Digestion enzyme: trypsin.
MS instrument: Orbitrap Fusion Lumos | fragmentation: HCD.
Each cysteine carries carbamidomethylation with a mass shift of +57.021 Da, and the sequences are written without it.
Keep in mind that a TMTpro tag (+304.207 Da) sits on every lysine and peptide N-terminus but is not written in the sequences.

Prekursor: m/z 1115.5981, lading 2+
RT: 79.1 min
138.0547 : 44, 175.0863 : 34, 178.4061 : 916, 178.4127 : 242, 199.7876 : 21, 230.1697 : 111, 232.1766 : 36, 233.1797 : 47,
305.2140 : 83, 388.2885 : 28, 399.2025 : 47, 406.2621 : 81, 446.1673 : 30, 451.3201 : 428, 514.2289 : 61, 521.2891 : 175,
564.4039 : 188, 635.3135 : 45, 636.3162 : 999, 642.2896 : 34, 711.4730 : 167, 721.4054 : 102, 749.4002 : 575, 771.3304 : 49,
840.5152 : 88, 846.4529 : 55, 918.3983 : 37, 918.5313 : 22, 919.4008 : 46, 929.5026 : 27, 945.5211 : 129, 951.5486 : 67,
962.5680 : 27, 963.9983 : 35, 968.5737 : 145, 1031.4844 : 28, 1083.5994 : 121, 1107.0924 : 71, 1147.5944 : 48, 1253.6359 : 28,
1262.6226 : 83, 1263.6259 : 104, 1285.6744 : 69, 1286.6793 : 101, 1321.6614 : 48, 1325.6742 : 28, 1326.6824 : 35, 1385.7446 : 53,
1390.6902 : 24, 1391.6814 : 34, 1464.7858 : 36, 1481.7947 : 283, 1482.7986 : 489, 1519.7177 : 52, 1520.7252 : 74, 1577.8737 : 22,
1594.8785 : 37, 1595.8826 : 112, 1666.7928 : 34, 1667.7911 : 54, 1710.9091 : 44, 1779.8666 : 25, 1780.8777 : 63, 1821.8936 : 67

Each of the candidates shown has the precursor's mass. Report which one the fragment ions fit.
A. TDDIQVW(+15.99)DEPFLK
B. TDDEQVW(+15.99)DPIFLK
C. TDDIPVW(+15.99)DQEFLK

Option C: TDDIPVW(+15.99)DQEFLK. b and y ions that find a matching peak: 12 for A, 10 for B and 21 for C.

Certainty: fairly confident, 90%
Peaks accounted for: 451.3201 = y_1, 564.4039 = y_2, 711.4730 = y_3, 840.5152 = y_4, 968.5737 = y_5, 1083.5994 = y_6, 1285.6744 = y_7, 1481.7947 = y_9, 1594.8785 = y_10, 406.2621 = b_1, 521.2891 = b_2, 636.3162 = b_3, 749.4002 = b_4, 846.4529 = b_5, 945.5211 = b_6, 1147.5944 = b_7, 1262.6226 = b_8, 1390.6902 = b_9, 1519.7177 = b_10, 1666.7928 = b_11, 1779.8666 = b_12, 951.5486 = y_5-NH3, 721.4054 = a_4, 1107.0924 = precursor-NH3²⁺, 399.2025 = internal PVW(+15.99), 446.1673 = internal W(+15.99)DQ, 514.2289 = internal PVW(+15.99)D, 642.2896 = internal PVW(+15.99)DQ, 771.3304 = internal PVW(+15.99)DQE, 305.2140 = intact tag, 1263.6259 = b_8 M+1, 1286.6793 = y_7 M+1, 1482.7986 = y_9 M+1, 1520.7252 = b_10 M+1, 1667.7911 = b_11 M+1